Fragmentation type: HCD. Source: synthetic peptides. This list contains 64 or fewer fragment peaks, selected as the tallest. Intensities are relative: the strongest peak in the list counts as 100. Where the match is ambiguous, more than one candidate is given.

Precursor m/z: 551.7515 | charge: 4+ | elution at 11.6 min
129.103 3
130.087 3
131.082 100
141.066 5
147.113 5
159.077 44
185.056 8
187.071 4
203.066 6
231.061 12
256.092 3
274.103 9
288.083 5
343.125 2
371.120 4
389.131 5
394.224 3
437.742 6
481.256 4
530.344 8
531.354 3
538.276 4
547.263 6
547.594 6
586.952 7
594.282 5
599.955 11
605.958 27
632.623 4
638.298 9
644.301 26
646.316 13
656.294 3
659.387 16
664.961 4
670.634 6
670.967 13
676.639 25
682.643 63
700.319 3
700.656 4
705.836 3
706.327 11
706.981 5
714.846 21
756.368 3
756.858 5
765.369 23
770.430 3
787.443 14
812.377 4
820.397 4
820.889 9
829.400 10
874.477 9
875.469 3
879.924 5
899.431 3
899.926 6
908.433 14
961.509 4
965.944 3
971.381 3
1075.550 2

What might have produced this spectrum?
SADDGTQTHSENSSQENRIK
Match confidence: near certain

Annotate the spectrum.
[(129.103, "y_1-H2O"), (130.087, "y_1-NH3"), (131.082, "a_2"), (141.066, "b_2-H2O"), (147.113, "y_1"), (159.077, "b_2"), (187.071, "internal AD"), (203.066, "internal DD-CO"), (231.061, "internal DD"), (256.092, "b_3-H2O"), (274.103, "b_3"), (288.083, "internal DDG"), (371.120, "b_4-H2O"), (389.131, "b_4"), (394.224, "y_6^2"), (437.742, "y_7^2"), (481.256, "y_8^2"), (530.344, "y_4"), (538.276, "y_9^2"), (586.952, "y_15^3"), (594.282, "y_10-NH3^2"), (605.958, "y_16^3"), (644.301, "y_17^3"), (646.316, "y_11^2"), (659.387, "y_5"), (682.643, "y_18^3"), (705.836, "y_12-H2O^2"), (706.327, "y_19^3"), (714.846, "y_12^2"), (756.368, "y_13-H2O^2"), (756.858, "y_13-NH3^2"), (765.369, "y_13^2"), (787.443, "y_6"), (820.397, "y_14-H2O^2"), (820.889, "y_14-NH3^2"), (829.400, "y_14^2"), (874.477, "y_7"), (879.924, "y_15^2"), (899.431, "y_16-H2O^2"), (899.926, "y_16-NH3^2"), (908.433, "y_16^2"), (961.509, "y_8"), (965.944, "y_17^2"), (1075.550, "y_9")]